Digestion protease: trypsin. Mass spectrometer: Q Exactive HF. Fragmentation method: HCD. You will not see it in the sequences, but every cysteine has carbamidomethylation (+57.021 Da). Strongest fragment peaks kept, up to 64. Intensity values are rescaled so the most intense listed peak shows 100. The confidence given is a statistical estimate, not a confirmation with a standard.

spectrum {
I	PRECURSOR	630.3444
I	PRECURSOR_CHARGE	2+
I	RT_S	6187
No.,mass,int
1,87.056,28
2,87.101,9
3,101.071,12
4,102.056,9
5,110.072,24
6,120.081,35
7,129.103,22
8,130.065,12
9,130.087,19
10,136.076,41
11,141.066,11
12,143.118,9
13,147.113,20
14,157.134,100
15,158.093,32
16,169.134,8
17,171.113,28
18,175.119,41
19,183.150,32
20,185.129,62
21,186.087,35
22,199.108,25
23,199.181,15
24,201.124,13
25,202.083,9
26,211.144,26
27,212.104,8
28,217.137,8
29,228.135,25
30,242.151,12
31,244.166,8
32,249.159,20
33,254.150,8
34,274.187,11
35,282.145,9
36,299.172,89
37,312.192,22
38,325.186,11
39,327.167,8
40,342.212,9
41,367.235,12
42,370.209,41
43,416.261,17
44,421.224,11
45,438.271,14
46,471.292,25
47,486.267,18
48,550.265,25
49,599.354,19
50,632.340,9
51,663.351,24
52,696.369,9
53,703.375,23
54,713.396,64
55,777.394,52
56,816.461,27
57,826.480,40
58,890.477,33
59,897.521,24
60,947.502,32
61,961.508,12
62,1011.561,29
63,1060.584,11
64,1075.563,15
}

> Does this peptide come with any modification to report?
Yes. Present: oxidation on M9.

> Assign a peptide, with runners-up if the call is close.
ALNALNLEM(+15.99)VR, probability 99%

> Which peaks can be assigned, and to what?
Imm-N at 87.056, Imm-E at 102.056, a2 at 157.134, y1-NH3 at 158.093, y1 at 175.119, b2 at 185.129, y2 at 274.187, b3-NH3 at 282.145, b3 at 299.172, a4 at 342.212, b4 at 370.209, y3 at 421.224, y4-CH4SO at 486.267, y4 at 550.265, y5-CH4SO at 599.354, y5 at 663.351, y6-CH4SO at 713.396, y6 at 777.394, y7-CH4SO at 826.480, y7 at 890.477, y8-CH4SO at 897.521, y8 at 961.508, y9-CH4SO at 1011.561, y9 at 1075.563
Apparently also in the isolation window: TPIMLATDVAAR [z=2] - b2 at 199.108, b3 at 312.192, y4 at 416.261, y6 at 632.340, y7 at 703.375, y8 at 816.461, y9 at 947.502, y10 at 1060.584